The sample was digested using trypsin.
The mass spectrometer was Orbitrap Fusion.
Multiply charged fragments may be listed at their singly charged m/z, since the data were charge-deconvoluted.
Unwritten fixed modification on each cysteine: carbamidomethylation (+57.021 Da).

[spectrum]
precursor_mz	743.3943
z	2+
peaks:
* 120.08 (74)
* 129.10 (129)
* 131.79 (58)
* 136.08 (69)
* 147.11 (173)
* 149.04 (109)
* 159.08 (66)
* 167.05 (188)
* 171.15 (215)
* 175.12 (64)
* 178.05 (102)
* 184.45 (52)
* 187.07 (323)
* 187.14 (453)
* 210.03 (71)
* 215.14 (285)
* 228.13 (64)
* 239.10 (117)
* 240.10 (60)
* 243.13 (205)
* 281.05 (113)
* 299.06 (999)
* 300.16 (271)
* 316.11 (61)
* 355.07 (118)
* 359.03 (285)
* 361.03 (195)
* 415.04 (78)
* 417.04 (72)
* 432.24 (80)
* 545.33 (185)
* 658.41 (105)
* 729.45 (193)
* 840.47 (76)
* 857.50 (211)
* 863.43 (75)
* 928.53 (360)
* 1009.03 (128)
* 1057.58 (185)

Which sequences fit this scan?
- GELEEAQAILDAVK: 0.99

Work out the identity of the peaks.
147.11: y1, 432.24: y4, 545.33: y5, 658.41: y6, 729.45: y7, 857.50: y8, 928.53: y9, 1057.58: y10, 187.07: b2, 300.16: b3, 129.10: y1-H2O, 159.08: a2

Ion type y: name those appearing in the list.
y1, y4, y5, y6, y7, y8, y9 and y10.

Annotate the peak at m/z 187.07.
The signal at m/z 187.07 is annotated b2: the first 2 residues (GE), charge 1+.